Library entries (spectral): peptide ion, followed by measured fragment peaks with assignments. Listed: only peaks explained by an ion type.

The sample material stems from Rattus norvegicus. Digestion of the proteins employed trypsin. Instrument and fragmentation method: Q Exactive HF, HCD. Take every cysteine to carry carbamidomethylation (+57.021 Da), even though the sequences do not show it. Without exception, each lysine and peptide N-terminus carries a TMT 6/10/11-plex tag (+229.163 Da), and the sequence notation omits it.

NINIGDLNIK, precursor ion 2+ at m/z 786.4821
> Peak: 230.171, Intensity: 100 = whole tag
> Peak: 316.220, Intensity: 7 = a1
> Peak: 344.214, Intensity: 51 = b1
> Peak: 376.276, Intensity: 73 = y1
> Peak: 429.304, Intensity: 18 = a2
> Peak: 457.299, Intensity: 29 = b2
> Peak: 489.361, Intensity: 16 = y2
> Peak: 558.345, Intensity: 6 = y8++
> Peak: 571.341, Intensity: 50 = b3
> Peak: 603.407, Intensity: 15 = y3
> Peak: 656.428, Intensity: 20 = a4
> Peak: 684.430, Intensity: 20 = b4
> Peak: 698.472, Intensity: 7 = y4-H2O
> Peak: 716.497, Intensity: 43 = y4
> Peak: 741.456, Intensity: 8 = b5
> Peak: 777.481, Intensity: 11 = p-H2O++
> Peak: 777.970, Intensity: 49 = p-NH3++
> Peak: 856.473, Intensity: 50 = b6
> Peak: 888.537, Intensity: 37 = y6
> Peak: 969.549, Intensity: 10 = b7
> Peak: 1001.621, Intensity: 15 = y7
> Peak: 1083.594, Intensity: 19 = b8
> Peak: 1098.644, Intensity: 7 = y8-NH3
> Peak: 1115.656, Intensity: 30 = y8
> Peak: 1196.682, Intensity: 9 = b9
> Peak: 1228.744, Intensity: 11 = y9
ID confidence: high

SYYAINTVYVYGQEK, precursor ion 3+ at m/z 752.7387
> Peak: 101.071, Intensity: 7 = Q immonium
> Peak: 136.076, Intensity: 66 = Y immonium
> Peak: 198.088, Intensity: 38 = int NT-H2O
> Peak: 216.098, Intensity: 10 = int NT
> Peak: 221.092, Intensity: 5 = int YG
> Peak: 228.134, Intensity: 7 = int IN
> Peak: 230.171, Intensity: 38 = whole tag
> Peak: 235.145, Intensity: 20 = int VY-CO
> Peak: 263.140, Intensity: 15 = int VY
> Peak: 349.152, Intensity: 4 = int YGQ
> Peak: 376.276, Intensity: 63 = y1
> Peak: 427.236, Intensity: 6 = y5++
> Peak: 487.310, Intensity: 6 = y2-H2O
> Peak: 505.319, Intensity: 45 = y2
> Peak: 616.353, Intensity: 7 = y3-NH3
> Peak: 633.378, Intensity: 26 = y3
> Peak: 643.329, Intensity: 15 = b3
> Peak: 673.378, Intensity: 7 = y4-NH3
> Peak: 690.400, Intensity: 100 = y4
> Peak: 714.368, Intensity: 68 = b4
> Peak: 827.452, Intensity: 68 = b5
> Peak: 836.439, Intensity: 7 = y5-NH3
> Peak: 853.463, Intensity: 79 = y5
> Peak: 941.492, Intensity: 22 = b6
> Peak: 952.534, Intensity: 28 = y6
> Peak: 1024.530, Intensity: 34 = b7-H2O
> Peak: 1042.544, Intensity: 26 = b7
> Peak: 1115.599, Intensity: 36 = y7
> Peak: 1123.594, Intensity: 7 = b8-H2O
> Peak: 1124.588, Intensity: 9 = b8-NH3
> Peak: 1141.614, Intensity: 18 = b8
ID confidence: high

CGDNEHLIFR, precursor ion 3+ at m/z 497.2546
> Peak: 102.056, Intensity: 8 = E immonium
> Peak: 110.072, Intensity: 100 = H immonium
> Peak: 112.087, Intensity: 3 = R-NH3 immonium
> Peak: 120.081, Intensity: 8 = F immonium
> Peak: 158.093, Intensity: 5 = y1-NH3
> Peak: 175.119, Intensity: 26 = y1
> Peak: 230.171, Intensity: 28 = whole tag
> Peak: 322.190, Intensity: 3 = y2
> Peak: 343.211, Intensity: 5 = y5++
> Peak: 435.273, Intensity: 14 = y3
> Peak: 471.703, Intensity: 9 = b6++
> Peak: 548.357, Intensity: 20 = y4
> Peak: 562.250, Intensity: 9 = b3
> Peak: 676.291, Intensity: 7 = b4
> Peak: 685.415, Intensity: 7 = y5
> Peak: 805.331, Intensity: 15 = b5
ID confidence: high

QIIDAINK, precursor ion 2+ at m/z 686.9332
> Peak: 230.171, Intensity: 100 = whole tag
> Peak: 330.233, Intensity: 15 = a1
> Peak: 358.229, Intensity: 62 = b1
> Peak: 376.276, Intensity: 30 = y1
> Peak: 443.321, Intensity: 7 = a2
> Peak: 471.314, Intensity: 33 = b2
> Peak: 490.320, Intensity: 26 = y2
> Peak: 584.398, Intensity: 18 = b3
> Peak: 603.402, Intensity: 11 = y3
> Peak: 674.441, Intensity: 47 = y4
> Peak: 678.425, Intensity: 26 = p-NH3++
> Peak: 699.424, Intensity: 47 = b4
> Peak: 770.463, Intensity: 16 = b5
> Peak: 789.471, Intensity: 27 = y5
> Peak: 883.550, Intensity: 11 = b6
> Peak: 902.554, Intensity: 27 = y6
> Peak: 997.588, Intensity: 8 = b7
> Peak: 1015.634, Intensity: 25 = y7
ID confidence: high

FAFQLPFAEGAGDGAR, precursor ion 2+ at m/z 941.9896
> Peak: 120.081, Intensity: 9 = F immonium
> Peak: 175.120, Intensity: 19 = y1
> Peak: 230.171, Intensity: 67 = whole tag
> Peak: 303.178, Intensity: 100 = y3
> Peak: 349.243, Intensity: 13 = a1
> Peak: 377.238, Intensity: 38 = b1
> Peak: 448.278, Intensity: 37 = b2
> Peak: 595.347, Intensity: 25 = b3
> Peak: 603.289, Intensity: 26 = y7
> Peak: 723.403, Intensity: 58 = b4
> Peak: 836.488, Intensity: 62 = b5
> Peak: 933.474, Intensity: 18 = p-NH3++
> Peak: 1047.487, Intensity: 63 = y11
> Peak: 1151.644, Intensity: 10 = b8
> Peak: 1160.558, Intensity: 13 = y12
> Peak: 1280.680, Intensity: 9 = b9
> Peak: 1288.629, Intensity: 11 = y13
> Peak: 1435.683, Intensity: 13 = y14
> Peak: 1506.750, Intensity: 19 = y15
ID confidence: high